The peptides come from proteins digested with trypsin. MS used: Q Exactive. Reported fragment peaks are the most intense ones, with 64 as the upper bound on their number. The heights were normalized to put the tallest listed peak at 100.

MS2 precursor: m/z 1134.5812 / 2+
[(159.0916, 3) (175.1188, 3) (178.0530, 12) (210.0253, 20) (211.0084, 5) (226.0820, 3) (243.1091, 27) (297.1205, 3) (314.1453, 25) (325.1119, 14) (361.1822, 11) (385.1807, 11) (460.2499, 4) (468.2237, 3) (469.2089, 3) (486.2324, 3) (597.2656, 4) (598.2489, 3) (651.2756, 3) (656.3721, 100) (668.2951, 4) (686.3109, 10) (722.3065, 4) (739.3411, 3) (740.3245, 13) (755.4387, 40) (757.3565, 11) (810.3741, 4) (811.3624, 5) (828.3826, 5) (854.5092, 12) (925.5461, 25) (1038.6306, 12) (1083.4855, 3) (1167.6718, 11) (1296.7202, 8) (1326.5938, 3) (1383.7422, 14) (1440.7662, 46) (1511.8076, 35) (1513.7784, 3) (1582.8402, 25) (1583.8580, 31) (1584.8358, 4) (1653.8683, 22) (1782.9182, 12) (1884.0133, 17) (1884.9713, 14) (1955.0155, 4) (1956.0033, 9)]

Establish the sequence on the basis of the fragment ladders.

The precursor ion at m/z 1134.5812 carries charge 2+, so its neutral mass is 2267.148 Da.

For the y series, read from the C-terminus and start from water plus a proton (19.018):
y1 175.1188: +156.1010 = R
y ion 361.1822: +186.0634 = possibly W, or A + D, or E + G (order not shown)
y ion 460.2499: +99.0677 = V
y ion 656.3721: +196.1222 = possibly P + V (order not shown)
y ion 755.4387: +99.0666 = V
y ion 854.5092: +99.0705 = V
y ion 925.5461: +71.0369 = A
y ion 1038.6306: +113.0845 = L/I
y ion 1167.6718: +129.0412 = E
y ion 1296.7202: +129.0484 = E
y ion 1383.7422: +87.0220 = S
y ion 1440.7662: +57.0240 = G
y ion 1511.8076: +71.0414 = A
y ion 1582.8402: +71.0326 = A
y ion 1653.8683: +71.0281 = A
y ion 1782.9182: +129.0499 = E
y ion 1955.0155: +172.0973 = possibly A + T (order not shown)
Subtract the last y ion from the whole peptide (MH+): 313.14 = a gap, not read here

With a proton (1.007) as the starting point, the b ladder from the N-terminus reads:
b2 243.1091: +242.1018 = possibly N + Q (order not shown)
b3 314.1453: +71.0362 = A
b4 385.1807: +71.0354 = A
b5 486.2324: +101.0517 = T
b7 686.3109: +200.0785 = possibly A + E (order not shown)
b9 828.3826: +142.0717 = maybe A + A

Sequence with mass gaps: [gap 242.1018]AATEAAAGSEELAVV[gap 196.1222]V[gap 186.0634]R. Leu and Ile weigh the same, so both are written L.

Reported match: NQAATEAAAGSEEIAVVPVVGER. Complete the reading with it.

242.1018: NQ, 242.102 by calculation
196.1222: PV, 196.121 by calculation
186.0634: GE, 186.064 by calculation
Peptide mass: 2267.139 Da (calculated).

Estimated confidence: very high, 99%
Fragment assignments:
m/z 175.1188: y1
m/z 226.0820: b2-NH3
m/z 243.1091: b2
m/z 297.1205: b3-NH3
m/z 314.1453: b3
m/z 361.1822: y3
m/z 385.1807: b4
m/z 460.2499: y4
m/z 468.2237: b5-H2O
m/z 469.2089: b5-NH3
m/z 486.2324: b5
m/z 597.2656: b6-H2O
m/z 598.2489: b6-NH3
m/z 656.3721: y6
m/z 668.2951: b7-H2O
m/z 686.3109: b7
m/z 739.3411: b8-H2O
m/z 740.3245: b8-NH3
m/z 755.4387: y7
m/z 810.3741: b9-H2O
m/z 811.3624: b9-NH3
m/z 828.3826: b9
m/z 854.5092: y8
m/z 925.5461: y9
m/z 1038.6306: y10
m/z 1167.6718: y11
m/z 1296.7202: y12
m/z 1326.5938: b14-NH3
m/z 1383.7422: y13
m/z 1440.7662: y14
m/z 1511.8076: y15
m/z 1582.8402: y16
m/z 1653.8683: y17
m/z 1782.9182: y18
m/z 1955.0155: y20
m/z 1956.0033: y20 isotope